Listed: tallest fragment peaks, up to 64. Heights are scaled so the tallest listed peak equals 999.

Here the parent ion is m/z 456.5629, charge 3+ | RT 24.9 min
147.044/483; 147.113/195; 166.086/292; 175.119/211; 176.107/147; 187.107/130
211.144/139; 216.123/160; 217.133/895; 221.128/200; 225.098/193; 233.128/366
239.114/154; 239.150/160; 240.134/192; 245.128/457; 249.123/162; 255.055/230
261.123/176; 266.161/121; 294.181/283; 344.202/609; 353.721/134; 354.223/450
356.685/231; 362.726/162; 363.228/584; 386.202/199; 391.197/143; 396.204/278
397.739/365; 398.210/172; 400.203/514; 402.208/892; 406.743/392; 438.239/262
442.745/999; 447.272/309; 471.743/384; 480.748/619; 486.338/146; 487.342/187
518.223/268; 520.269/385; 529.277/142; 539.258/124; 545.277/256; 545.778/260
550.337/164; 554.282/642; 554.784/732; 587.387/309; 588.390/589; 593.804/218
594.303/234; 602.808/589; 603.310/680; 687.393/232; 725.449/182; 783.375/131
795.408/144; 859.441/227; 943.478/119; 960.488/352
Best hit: YPFTGDHKQKF (prob. 99%)
Elemental formula: C65H90N16O17; Theoretical neutral mass: 1366.6670 Da; Share of listed intensity explained: 42%; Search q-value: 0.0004; Protein: ATP-citrate synthase (ACLY, P53396); Position in protein: 531-541; Neutral mass: 1366.667 Da; Order not fixed by the main ion series: G5-D6, K8-Q9
Assigned peaks:
147.044/483 ?; 147.113/195 ?; 166.086/292 y1; 175.119/211 ?; 176.107/147 ?; 187.107/130 ?
211.144/139 ?; 216.123/160 ?; 217.133/895 ?; 221.128/200 ?; 225.098/193 ?; 233.128/366 a2
239.114/154 ?; 239.150/160 ?; 240.134/192 ?; 245.128/457 ?; 249.123/162 ?; 255.055/230 ?
261.123/176 b2; 266.161/121 ?; 294.181/283 y2; 344.202/609 y5++; 353.721/134 ?; 354.223/450 ?
356.685/231 ?; 362.726/162 ?; 363.228/584 ?; 386.202/199 ?; 391.197/143 ?; 396.204/278 ?
397.739/365 ?; 398.210/172 ?; 400.203/514 ?; 402.208/892 y10+++; 406.743/392 ?; 438.239/262 ?
442.745/999 ?; 447.272/309 ?; 471.743/384 y8-H2O++; 480.748/619 y8++; 486.338/146 ?; 487.342/187 ?
518.223/268 int(PFTGD); 520.269/385 ?; 529.277/142 ?; 539.258/124 ?; 545.277/256 y9-H2O++; 545.778/260 y9-H2O++ 13C
550.337/164 y4; 554.282/642 y9++; 554.784/732 y9++ 13C; 587.387/309 ?; 588.390/589 ?; 593.804/218 y10-H2O++
594.303/234 y10-H2O++ 13C; 602.808/589 y10++; 603.310/680 y10++ 13C; 687.393/232 y5; 725.449/182 ?; 783.375/131 ?
795.408/144 ?; 859.441/227 y7; 943.478/119 ?; 960.488/352 y8

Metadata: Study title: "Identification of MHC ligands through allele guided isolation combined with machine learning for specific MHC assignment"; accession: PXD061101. Derived from Homo sapiens. Protease treatment was omitted before the peptides were measured. Fragmentation: HCD; instrument: Q Exactive.